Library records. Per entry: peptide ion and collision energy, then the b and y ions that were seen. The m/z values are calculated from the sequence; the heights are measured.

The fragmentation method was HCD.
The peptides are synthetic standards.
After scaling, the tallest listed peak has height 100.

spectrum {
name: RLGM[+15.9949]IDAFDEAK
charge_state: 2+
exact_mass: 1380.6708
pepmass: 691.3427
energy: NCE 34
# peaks
picco 147.113: 85 "y_1"
picco 218.150: 100 "y_2"
picco 270.192: 4 "b_2"
picco 347.193: 25 "y_3"
picco 351.684: 11 "b_6^2+"
picco 387.202: 7 "b_7^2+"
picco 462.219: 16 "y_4"
picco 474.249: 13 "b_4"
picco 518.250: 2 "b_9^2+"
picco 582.771: 2 "b_10^2+"
picco 587.333: 9 "b_5"
picco 609.288: 5 "y_5"
picco 680.325: 22 "y_6"
picco 702.360: 47 "b_6"
picco 773.397: 45 "b_7"
picco 795.352: 7 "y_7"
picco 920.466: 22 "b_8"
picco 1035.493: 65 "b_9"
picco 1164.535: 47 "b_10"
picco 1235.573: 22 "b_11"
}

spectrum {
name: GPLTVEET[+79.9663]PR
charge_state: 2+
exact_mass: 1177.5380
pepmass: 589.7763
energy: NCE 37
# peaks
picco 155.081: 64 "b_2"
picco 175.119: 29 "y_1"
picco 268.166: 13 "b_3"
picco 272.172: 100 "y_2"
picco 369.213: 6 "b_4"
picco 582.228: 5 "y_4"
picco 711.271: 7 "y_5"
picco 810.339: 13 "y_6"
picco 911.387: 18 "y_7"
picco 1024.471: 8 "y_8"
}

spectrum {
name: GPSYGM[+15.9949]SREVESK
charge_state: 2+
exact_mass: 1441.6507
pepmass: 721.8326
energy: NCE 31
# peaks
picco 147.113: 23 "y_1"
picco 155.081: 23 "b_2"
picco 234.145: 100 "y_2"
picco 242.114: 30 "b_3"
picco 363.187: 18 "y_3"
picco 405.177: 6 "b_4"
picco 462.256: 12 "y_4"
picco 491.208: 2 "b_9^2+"
picco 519.748: 4 "y_9^2+"
picco 540.743: 2 "b_10^2+"
picco 601.280: 29 "y_10^2+"
picco 605.264: 7 "b_11^2+"
picco 644.796: 10 "y_11^2+"
picco 648.780: 7 "b_12^2+"
picco 693.322: 15 "y_12^2+"
picco 747.400: 5 "y_6"
picco 834.432: 12 "y_7"
picco 852.367: 4 "b_8"
picco 981.409: 15 "b_9"
picco 1038.488: 34 "y_9"
picco 1080.478: 17 "b_10"
picco 1201.552: 14 "y_10"
picco 1209.521: 49 "b_11"
picco 1288.584: 20 "y_11"
picco 1296.552: 10 "b_12"
}

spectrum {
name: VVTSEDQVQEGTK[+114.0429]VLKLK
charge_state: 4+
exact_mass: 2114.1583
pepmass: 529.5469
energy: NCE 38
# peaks
picco 130.102: 10 "y_3^3+"
picco 147.113: 86 "y_1"
picco 199.144: 99 "b_2"
picco 260.197: 100 "y_2"
picco 300.192: 26 "b_3"
picco 388.292: 69 "y_3"
picco 421.795: 14 "y_6^2+"
picco 472.319: 15 "y_7^2+"
picco 500.829: 36 "y_8^2+"
picco 501.376: 61 "y_4"
picco 516.266: 17 "b_5"
picco 565.351: 24 "y_9^2+"
picco 600.444: 58 "y_5"
picco 629.380: 23 "y_10^2+"
picco 631.293: 33 "b_6"
picco 678.914: 32 "y_11^2+"
picco 742.943: 6 "y_12^2+"
picco 759.352: 17 "b_7"
picco 800.457: 18 "y_13^2+"
picco 842.582: 23 "y_6"
picco 864.978: 8 "y_14^2+"
picco 943.630: 17 "y_7"
picco 1000.651: 55 "y_8"
picco 1129.694: 40 "y_9"
picco 1257.753: 29 "y_10"
picco 1356.821: 7 "y_11"
}

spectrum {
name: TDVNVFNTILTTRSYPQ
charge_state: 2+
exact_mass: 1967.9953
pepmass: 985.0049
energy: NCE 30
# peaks
picco 147.076: 12 "y_1"
picco 217.082: 19 "b_2"
picco 244.129: 100 "y_2"
picco 316.150: 15 "b_3"
picco 407.193: 4 "y_3"
picco 430.193: 38 "b_4"
picco 483.256: 1 "y_8^2+"
picco 494.225: 3 "y_4"
picco 529.262: 27 "b_5"
picco 650.326: 8 "y_5"
picco 676.330: 5 "b_6"
picco 751.373: 12 "y_6"
picco 790.373: 2 "b_7"
picco 852.421: 24 "y_7"
picco 891.421: 2 "b_8"
picco 965.505: 34 "y_8"
picco 1078.589: 15 "y_9"
picco 1179.637: 15 "y_10"
picco 1293.680: 22 "y_11"
picco 1440.748: 33 "y_12"
picco 1475.785: 2 "b_13"
picco 1539.817: 4 "y_13"
picco 1562.817: 2 "b_14"
picco 1653.859: 2 "y_14"
picco 1725.881: 7 "b_15"
}

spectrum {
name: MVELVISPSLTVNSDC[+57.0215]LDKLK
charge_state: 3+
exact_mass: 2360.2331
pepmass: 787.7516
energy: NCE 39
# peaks
picco 147.113: 16 "y_1"
picco 231.116: 100 "b_2"
picco 260.197: 16 "y_2"
picco 360.159: 95 "b_3"
picco 388.292: 25 "y_3"
picco 473.243: 24 "b_4"
picco 503.319: 16 "y_4"
picco 572.311: 5 "b_5"
picco 616.403: 6 "y_5"
picco 703.371: 5 "y_12^2+"
picco 776.433: 29 "y_6"
picco 795.414: 7 "y_14^2+"
picco 838.930: 4 "y_15^2+"
picco 891.460: 9 "y_7"
picco 978.492: 18 "y_8"
picco 1092.535: 39 "y_9"
picco 1191.604: 25 "y_10"
picco 1292.651: 31 "y_11"
picco 1405.736: 8 "y_12"
picco 1492.768: 9 "y_13"
picco 1589.820: 14 "y_14"
picco 1676.852: 5 "y_15"
}

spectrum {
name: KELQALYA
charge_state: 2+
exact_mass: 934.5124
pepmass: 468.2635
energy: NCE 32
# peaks
picco 250.147: 8 "b_4^2+"
picco 253.118: 100 "y_2"
picco 258.145: 10 "b_2"
picco 285.666: 4 "b_5^2+"
picco 371.229: 17 "b_3"
picco 499.287: 22 "b_4"
picco 570.325: 93 "b_5"
picco 683.409: 83 "b_6"
picco 846.472: 8 "b_7"
}

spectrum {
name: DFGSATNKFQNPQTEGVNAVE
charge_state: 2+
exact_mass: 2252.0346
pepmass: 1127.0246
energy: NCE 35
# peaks
picco 148.060: 26 "y_1"
picco 247.129: 74 "y_2"
picco 263.103: 55 "b_2"
picco 320.124: 42 "b_3"
picco 407.156: 32 "b_4"
picco 432.209: 17 "y_4"
picco 478.193: 31 "b_5"
picco 579.241: 29 "b_6"
picco 605.778: 9 "b_11^2+"
picco 654.304: 17 "b_12^2+"
picco 693.284: 18 "b_7"
picco 717.341: 11 "y_7"
picco 718.334: 7 "b_13^2+"
picco 768.857: 8 "b_14^2+"
picco 818.389: 6 "y_8"
picco 821.379: 24 "b_8"
picco 861.890: 11 "b_16^2+"
picco 911.424: 17 "b_17^2+"
picco 968.447: 77 "b_9"
picco 1003.964: 9 "b_19^2+"
picco 1043.500: 31 "y_10"
picco 1096.506: 72 "b_10"
picco 1210.549: 100 "b_11"
}

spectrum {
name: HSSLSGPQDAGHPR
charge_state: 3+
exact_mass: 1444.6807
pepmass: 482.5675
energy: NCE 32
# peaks
picco 175.119: 8 "y_1"
picco 205.119: 7 "y_3^2+"
picco 225.098: 28 "b_2"
picco 233.630: 7 "y_4^2+"
picco 269.148: 12 "y_5^2+"
picco 272.172: 53 "y_2"
picco 312.130: 7 "b_3"
picco 326.662: 6 "y_6^2+"
picco 333.664: 7 "b_7^2+"
picco 397.693: 4 "b_8^2+"
picco 409.231: 13 "y_3"
picco 425.214: 16 "b_4"
picco 439.217: 32 "y_8^2+"
picco 455.207: 4 "b_9^2+"
picco 466.252: 60 "y_4"
picco 467.728: 12 "y_9^2+"
picco 490.725: 1 "b_10^2+"
picco 511.244: 9 "y_10^2+"
picco 512.246: 19 "b_5"
picco 537.289: 71 "y_5"
picco 567.786: 3 "y_11^2+"
picco 569.268: 100 "b_6"
picco 587.765: 2 "b_12^2+"
picco 611.302: 2 "y_12^2+"
picco 636.292: 1 "b_13^2+"
picco 652.316: 100 "y_6"
picco 654.818: 4 "y_13^2+"
picco 666.321: 2 "b_7"
picco 780.375: 31 "y_7"
picco 794.379: 4 "b_8"
picco 877.427: 10 "y_8"
picco 909.406: 8 "b_9"
picco 934.449: 7 "y_9"
picco 980.443: 1 "b_10"
picco 1021.481: 7 "y_10"
picco 1037.465: 4 "b_11"
}

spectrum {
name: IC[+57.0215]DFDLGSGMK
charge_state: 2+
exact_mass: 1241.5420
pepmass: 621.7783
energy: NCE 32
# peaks
picco 147.113: 18 "y_1"
picco 274.122: 35 "b_2"
picco 278.153: 5 "y_2"
picco 335.175: 15 "y_3"
picco 389.149: 16 "b_3"
picco 422.207: 16 "y_4"
picco 479.228: 42 "y_5"
picco 536.217: 1 "b_4"
picco 565.236: 14 "y_10^2+"
picco 592.312: 44 "y_6"
picco 651.244: 5 "b_5"
picco 707.339: 30 "y_7"
picco 854.408: 44 "y_8"
picco 969.435: 100 "y_9"
picco 1129.465: 54 "y_10"
}

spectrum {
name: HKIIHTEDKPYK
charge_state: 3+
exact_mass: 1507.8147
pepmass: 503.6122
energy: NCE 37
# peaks
picco 147.113: 57 "y_1"
picco 266.161: 37 "b_2"
picco 310.176: 32 "y_2"
picco 315.198: 89 "b_5^2+"
picco 365.722: 14 "b_6^2+"
picco 379.245: 26 "b_3"
picco 407.229: 100 "y_3"
picco 430.243: 5 "b_7^2+"
picco 440.724: 4 "y_7^2+"
picco 487.756: 15 "b_8^2+"
picco 492.329: 39 "b_4"
picco 509.254: 22 "y_8^2+"
picco 535.324: 26 "y_4"
picco 551.804: 17 "b_9^2+"
picco 565.796: 5 "y_9^2+"
picco 600.330: 3 "b_10^2+"
picco 622.338: 7 "y_10^2+"
picco 629.388: 13 "b_5"
picco 650.351: 17 "y_5"
picco 681.862: 6 "b_11^2+"
picco 686.385: 10 "y_11^2+"
picco 779.393: 14 "y_6"
picco 859.478: 3 "b_7"
picco 880.441: 27 "y_7"
picco 974.505: 9 "b_8"
picco 1017.500: 9 "y_8"
picco 1102.600: 4 "b_9"
picco 1130.584: 3 "y_9"
}